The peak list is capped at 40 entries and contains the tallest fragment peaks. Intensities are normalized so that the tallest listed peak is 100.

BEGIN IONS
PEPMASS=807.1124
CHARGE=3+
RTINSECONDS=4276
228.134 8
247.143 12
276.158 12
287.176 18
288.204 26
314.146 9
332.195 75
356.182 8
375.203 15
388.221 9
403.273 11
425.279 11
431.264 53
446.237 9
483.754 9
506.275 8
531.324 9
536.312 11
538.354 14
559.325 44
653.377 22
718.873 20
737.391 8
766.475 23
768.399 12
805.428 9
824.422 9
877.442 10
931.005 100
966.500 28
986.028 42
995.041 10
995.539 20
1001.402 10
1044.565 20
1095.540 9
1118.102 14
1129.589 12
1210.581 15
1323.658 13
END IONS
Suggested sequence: ALFVQPTLLLLDEPTN[Deamidated]HLDLR
Probability correct: 0.98
Modifications: deamidation on N16; Formula: C111H179N27O33; Monoisotopic mass: 2418.3159 Da; Share of listed intensity explained: 76%; Bond coverage: 12 of 20; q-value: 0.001; Measured neutral mass: 2418.315 Da; Order taken from the database: A1-L2, P6-L9, P14-T15, H17-D19, L20-R21
Assigned peaks: 228.134 is int. VQ, 247.143 is int. FV, 288.204 is y2, 332.195 is b3, 375.203 is int. FVQ, 403.273 is a4, 425.279 is int. PTLL, 431.264 is b4, 483.754 is y8 2+, 559.325 is b5, 653.377 is y5, 718.873 is y12 2+, 768.399 is y6, 931.005 is y16 2+, 966.500 is y8, 986.028 is y17-H2O 2+, 995.041 is y17 2+, 995.539 is y17 2+ iso1, 1044.565 is y18 2+, 1095.540 is y9, 1118.102 is y19 2+, 1210.581 is y10, 1323.658 is y11

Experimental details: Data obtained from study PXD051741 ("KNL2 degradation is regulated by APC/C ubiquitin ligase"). The sample was sourced from Arabidopsis thaliana. Recorded for this sample: extract: IgG bead affinity purification, in-gel tryptic digest. Proteins were proteolysed with trypsin. Instrument of acquisition: maXis.